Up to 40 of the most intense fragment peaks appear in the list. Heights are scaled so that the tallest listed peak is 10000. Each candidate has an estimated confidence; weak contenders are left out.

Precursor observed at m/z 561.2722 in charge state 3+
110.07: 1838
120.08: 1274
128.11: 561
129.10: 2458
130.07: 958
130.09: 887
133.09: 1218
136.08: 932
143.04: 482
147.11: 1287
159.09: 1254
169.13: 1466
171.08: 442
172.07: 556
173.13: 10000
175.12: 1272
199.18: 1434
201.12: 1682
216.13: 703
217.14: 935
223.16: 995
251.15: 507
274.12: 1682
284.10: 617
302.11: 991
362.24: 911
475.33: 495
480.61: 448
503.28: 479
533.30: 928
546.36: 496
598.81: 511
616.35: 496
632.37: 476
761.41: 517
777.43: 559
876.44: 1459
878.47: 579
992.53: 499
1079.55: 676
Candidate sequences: {"SIDWTSNTC[Carbamidomethyl]AAISKK": "90%"}
Modifications: carbamidomethylation on C9
Matched intensity: 53%
Protein match: MKT1 protein (NCU03662, Q1K6P6)
Protein positions: 193-207
Observed mass: 1680.795 Da
Order not shown by the fragments: S1-I2, D3-T5, N7-T8, C9-A10, S13-K14
Fragment ions:
110.07: 1838 = ?
120.08: 1274 = ?
128.11: 561 = ?
129.10: 2458 = y1-H2O
130.07: 958 = ?
130.09: 887 = y1-NH3
133.09: 1218 = ?
136.08: 932 = ?
143.04: 482 = ?
147.11: 1287 = y1
159.09: 1254 = immonium W
169.13: 1466 = ?
171.08: 442 = ?
172.07: 556 = ?
173.13: 10000 = a2
175.12: 1272 = ?
199.18: 1434 = ?
201.12: 1682 = b2
216.13: 703 = int. SK
217.14: 935 = ?
223.16: 995 = ?
251.15: 507 = ?
274.12: 1682 = int. DW-CO
284.10: 617 = ?
302.11: 991 = int. DW
362.24: 911 = y3
475.33: 495 = y4
480.61: 448 = ?
503.28: 479 = ?
533.30: 928 = ?
546.36: 496 = y5
598.81: 511 = ?
616.35: 496 = ?
632.37: 476 = ?
761.41: 517 = ?
777.43: 559 = y7
876.44: 1459 = ?
878.47: 579 = ?
992.53: 499 = y9
1079.55: 676 = y10

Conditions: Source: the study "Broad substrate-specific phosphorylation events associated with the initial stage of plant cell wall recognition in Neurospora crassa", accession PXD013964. The specimen is from Neurospora crassa. Recorded for this sample: strain: FGSC 2489; genotype: wild type; medium: Vogel's salts, pre-grown on 2% sucrose; treatment: D-galacturonic acid + L-rhamnose; dose: 1 mM each; time: 2 minute. The proteins had been digested by trypsin. Measurements were performed with Q Exactive as the instrument.